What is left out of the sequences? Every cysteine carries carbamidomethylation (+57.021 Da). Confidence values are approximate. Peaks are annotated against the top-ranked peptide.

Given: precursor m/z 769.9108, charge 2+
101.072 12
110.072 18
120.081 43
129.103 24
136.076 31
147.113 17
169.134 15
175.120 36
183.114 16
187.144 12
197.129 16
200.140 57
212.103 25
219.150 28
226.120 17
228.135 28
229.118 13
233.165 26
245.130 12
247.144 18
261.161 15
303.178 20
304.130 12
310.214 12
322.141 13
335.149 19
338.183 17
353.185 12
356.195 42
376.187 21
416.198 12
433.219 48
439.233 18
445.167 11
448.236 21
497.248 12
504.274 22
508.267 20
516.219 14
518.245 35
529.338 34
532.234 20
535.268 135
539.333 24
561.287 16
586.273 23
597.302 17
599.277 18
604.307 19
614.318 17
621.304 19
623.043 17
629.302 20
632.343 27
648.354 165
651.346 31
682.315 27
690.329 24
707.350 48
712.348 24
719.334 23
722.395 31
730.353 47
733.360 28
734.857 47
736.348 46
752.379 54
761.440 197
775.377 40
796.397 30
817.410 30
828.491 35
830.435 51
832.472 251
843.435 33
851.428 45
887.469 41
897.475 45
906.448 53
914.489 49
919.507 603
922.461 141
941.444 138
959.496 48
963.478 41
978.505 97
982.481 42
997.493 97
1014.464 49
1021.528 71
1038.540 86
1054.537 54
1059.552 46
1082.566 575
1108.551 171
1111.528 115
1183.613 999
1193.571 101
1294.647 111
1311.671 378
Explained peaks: y1 +R = 175.120 | y2 +C = 335.149 | y3 +L = 448.236 | y4 +S = 535.268 | y5 +L = 648.354 | y6 +L = 761.440 | y7 +A = 832.472 | y8 +S = 919.507 | y9 +Y = 1082.566 | y10 +T = 1183.613 | y11 +Q = 1311.671 | b2 +NL = 228.135 | b3 +Q = 356.195 | b6 +TYS = 707.350 | y4-NH3 = 518.245 | y11-NH3 = 1294.647 | b3-H2O = 338.183 | b4-H2O = 439.233 | a2 = 200.140 | YSA-H2O internal = 304.130 | YSA internal = 322.141 | imm. Q = 101.072 | imm. Y = 136.076
What it could be: {"NLQTYSALLSLCR": "90%"}
Molecular formula: C66H111N19O21S; Monoisotopic mass: 1537.7923 Da; Precursor mass error: +9.6 ppm; Share of listed intensity explained: 57%; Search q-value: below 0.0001; Species: Toxoplasma gondii; Measured neutral mass: 1537.807 Da; Order not shown by the fragments: N1-L2

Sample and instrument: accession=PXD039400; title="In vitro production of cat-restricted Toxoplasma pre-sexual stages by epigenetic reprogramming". Species listed for the study: Homo sapiens and Toxoplasma gondii RH. The sample: strain: RH AP2XII-1 mAID / AP2XI-2 mAID; material: infected human foreskin fibroblast cells; genotype: AP2XII-1 and AP2XI-2 conditional double knockdown (auxin-inducible degron); treatment: indole-3-acetic acid (AP2 depletion); time: 48 h; medium: DMEM with 10% fetal bovine serum. The proteins underwent trypsin digestion. Instrument = Q Exactive HF.